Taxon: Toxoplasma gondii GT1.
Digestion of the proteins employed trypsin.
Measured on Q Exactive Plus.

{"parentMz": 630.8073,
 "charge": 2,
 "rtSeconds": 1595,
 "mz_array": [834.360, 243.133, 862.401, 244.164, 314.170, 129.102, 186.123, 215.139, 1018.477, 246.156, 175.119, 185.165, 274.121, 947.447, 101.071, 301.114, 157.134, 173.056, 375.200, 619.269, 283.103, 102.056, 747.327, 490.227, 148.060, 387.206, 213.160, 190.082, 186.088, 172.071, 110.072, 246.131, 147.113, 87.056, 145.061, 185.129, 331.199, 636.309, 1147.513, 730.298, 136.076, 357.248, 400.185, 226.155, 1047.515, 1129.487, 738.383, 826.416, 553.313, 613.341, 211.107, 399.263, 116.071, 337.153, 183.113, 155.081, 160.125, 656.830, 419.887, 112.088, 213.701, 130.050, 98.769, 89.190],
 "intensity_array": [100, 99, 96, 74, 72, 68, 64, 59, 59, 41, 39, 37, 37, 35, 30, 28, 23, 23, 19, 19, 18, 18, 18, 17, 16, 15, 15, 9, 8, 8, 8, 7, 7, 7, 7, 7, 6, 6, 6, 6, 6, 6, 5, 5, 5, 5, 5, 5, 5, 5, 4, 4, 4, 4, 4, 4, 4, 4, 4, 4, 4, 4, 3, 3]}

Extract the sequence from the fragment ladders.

Given a precursor m/z of 630.8073 and a charge of 2+, the neutral mass equals 1259.600 Da.

We read the y series from the C-terminus, starting from water plus a proton (19.018):
y1 175.119: +156.101 = R
y3 375.200: +200.081 = a gap consistent with A + E
y4 490.227: +115.027 = D
y5 619.269: +129.042 = E
y6 747.327: +128.058 = Q
y7 834.360: +87.033 = S
y8 947.447: +113.087 = L/I
y9 1018.477: +71.030 = A
y10 1147.513: +129.036 = E
Difference between MH+ and the last y ion: 113.09 = L/I

b series | from N-terminus | start H+ (1.007):
b2 243.133: +242.126 = a gap consistent with E + L/I, or K + N
b3 314.170: +71.037 = A

Together the steps give LEALSQED[200.081 Da]R, with each open stretch written as its mass. Mass does not tell L from I, so L stands for either.

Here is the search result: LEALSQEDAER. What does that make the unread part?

- AE: calculated 200.080, observed 200.081
The peptide's calculated mass is 1259.599 Da.

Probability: 99%
Annotation: 101.071 Q immonium; 102.056 E immonium; 112.088 R-NH3 immonium; 157.134 internal-AL-CO; 175.119 y1+; 185.129 internal-AL; 215.139 a2+; 243.133 b2+; 314.170 b3+; 375.200 y3+; 490.227 y4+; 619.269 y5+; 730.298 y6-NH3+; 747.327 y6+; 834.360 y7+; 947.447 y8+; 1018.477 y9+; 1147.513 y10+